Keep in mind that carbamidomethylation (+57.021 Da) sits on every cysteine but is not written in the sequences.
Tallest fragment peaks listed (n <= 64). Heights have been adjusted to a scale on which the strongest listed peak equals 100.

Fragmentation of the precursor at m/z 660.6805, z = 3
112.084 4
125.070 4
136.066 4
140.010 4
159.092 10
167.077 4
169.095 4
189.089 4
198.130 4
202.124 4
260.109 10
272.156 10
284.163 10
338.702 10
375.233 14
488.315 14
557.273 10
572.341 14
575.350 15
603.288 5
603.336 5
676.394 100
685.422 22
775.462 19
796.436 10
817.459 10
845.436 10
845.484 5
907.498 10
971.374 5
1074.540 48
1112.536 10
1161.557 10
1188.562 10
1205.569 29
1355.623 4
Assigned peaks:
y3 +ISR: 375.233
y4 +L: 488.315
y5 +S: 575.350
y6 +T: 676.394
y6^2: 338.702
y7 +V: 775.462
b5: 572.341
b6 +I: 685.422
b10: 1205.569
Peptide call: IPFTLICDNMVTSLISR
Certainty: almost certain, 99%
Other possibilities: none close
Calculated monoisotopic mass: 1979.0220 Da
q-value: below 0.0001
Residues whose order the peaks leave open: I1-L5, C7-M10, I15-R17

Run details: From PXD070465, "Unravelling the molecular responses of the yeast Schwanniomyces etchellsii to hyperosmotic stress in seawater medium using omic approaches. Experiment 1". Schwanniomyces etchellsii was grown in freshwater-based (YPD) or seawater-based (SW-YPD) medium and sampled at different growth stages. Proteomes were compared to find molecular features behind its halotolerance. Recorded for this sample: organism: Schwanniomyces etchellsii; strain: CECT 11406; material: yeast cells. Proteins were subjected to digestion with trypsin. The instrument used was TripleTOF 6600+.